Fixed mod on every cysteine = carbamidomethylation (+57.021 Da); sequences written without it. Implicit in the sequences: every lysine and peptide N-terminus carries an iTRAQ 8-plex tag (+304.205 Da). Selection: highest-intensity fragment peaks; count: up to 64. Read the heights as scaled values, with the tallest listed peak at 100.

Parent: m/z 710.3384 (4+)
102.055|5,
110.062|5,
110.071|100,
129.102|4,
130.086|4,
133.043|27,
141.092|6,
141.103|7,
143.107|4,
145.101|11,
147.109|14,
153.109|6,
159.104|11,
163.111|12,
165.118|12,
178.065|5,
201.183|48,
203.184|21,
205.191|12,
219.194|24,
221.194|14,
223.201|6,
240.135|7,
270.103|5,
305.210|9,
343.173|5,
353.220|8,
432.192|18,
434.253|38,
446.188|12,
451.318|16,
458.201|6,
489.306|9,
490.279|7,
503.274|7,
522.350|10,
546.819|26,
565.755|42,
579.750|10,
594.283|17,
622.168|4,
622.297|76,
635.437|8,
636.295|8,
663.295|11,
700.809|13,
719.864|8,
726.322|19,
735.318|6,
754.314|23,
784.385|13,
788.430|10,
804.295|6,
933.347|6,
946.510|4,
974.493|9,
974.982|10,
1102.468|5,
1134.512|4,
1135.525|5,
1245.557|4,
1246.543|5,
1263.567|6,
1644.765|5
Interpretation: ECCHGD(-h2o)LLECADDRADLAK
Chance of being right: 85%
Alternative assignments: none close
Modified residues: dehydration on D6
Chemical formula: C102[13C]14H188N34[15N]2O40S3
Calculated mass: 2837.3356 Da
Precursor error: -3.9 ppm
Matched intensity: 46%
Backbone bonds with an ion: 12 of 18
Order not shown by the fragments: G5-L7, C10-D12, R14-D16
Peak annotations: 110.071 = imm. H, 434.253 = b1, 133.043 = imm. C(cam), 546.819 = y7^2+, 754.314 = b3, 726.322 = a3, 594.283 = b2, 451.318 = y1, 784.385 = y11^2+, 700.809 = b9^2+, 446.188 = b4^2+, 579.750 = b7^2+, 522.350 = y2, 489.306 = y6^2+, 974.493 = y15^2+, 305.210 = intact tag, 719.864 = y10^2+, 635.437 = y3, 636.295 = b8^2+, 735.318 = b16^3+, 458.201 = ADDR internal, 102.055 = imm. E, 343.173 = DRA internal, 1102.468 = b16^2+

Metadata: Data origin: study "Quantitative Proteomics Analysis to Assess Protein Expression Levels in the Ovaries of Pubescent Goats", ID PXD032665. The biological source of the sample is Capra hircus. Proteins were cut into peptides with trypsin. Which instrument? Q Exactive HF.